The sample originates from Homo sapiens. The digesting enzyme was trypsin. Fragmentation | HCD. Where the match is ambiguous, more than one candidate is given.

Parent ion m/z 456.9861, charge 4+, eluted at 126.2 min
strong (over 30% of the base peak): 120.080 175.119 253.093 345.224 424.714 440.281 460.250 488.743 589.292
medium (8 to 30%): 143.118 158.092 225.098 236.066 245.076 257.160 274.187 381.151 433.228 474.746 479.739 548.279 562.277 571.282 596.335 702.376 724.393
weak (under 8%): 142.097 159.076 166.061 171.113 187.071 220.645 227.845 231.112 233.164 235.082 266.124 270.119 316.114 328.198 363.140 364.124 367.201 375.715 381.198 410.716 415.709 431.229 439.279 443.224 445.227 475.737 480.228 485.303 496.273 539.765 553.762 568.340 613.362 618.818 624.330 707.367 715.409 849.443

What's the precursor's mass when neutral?
By the relation M = (m/z − 1.00728) × 4, M is 1823.915 Da.

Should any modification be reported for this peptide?
Yes. Modification list: a TMTpro tag on the N-terminus.

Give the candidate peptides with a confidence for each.
[TMTpro]-DHQYQFLEDAVR
How sure: 99%

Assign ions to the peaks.
y1	175.119
y2	274.187
y3	345.224
y4	460.250
y5	589.292
y6	702.376
y7	849.443
b4 2+	424.714
b5 2+	488.743
b6 2+	562.277
b7 2+	618.818
y1-NH3	158.092
y2-NH3	257.160
y3-NH3	328.198
y4-NH3	443.224
y5-H2O	571.282
b4-H2O 2+	415.709
b5-H2O 2+	479.739
b5-NH3 2+	480.228
b6-NH3 2+	553.762
int AV-CO	143.118
int DA-CO	159.076
int AV	171.113
int DA	187.071
int ED	245.076
int HQ	266.124
int EDA	316.114
immonium F	120.080

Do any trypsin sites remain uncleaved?
No missed cleavages.

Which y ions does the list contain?
y1, y2, y3, y4, y5, y6 and y7.

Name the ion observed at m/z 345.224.
m/z 345.224: y3, the last 3 residues (AVR), charge 1+.

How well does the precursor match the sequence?
The error is +1.4 ppm, given a calculated m/z of 456.9855.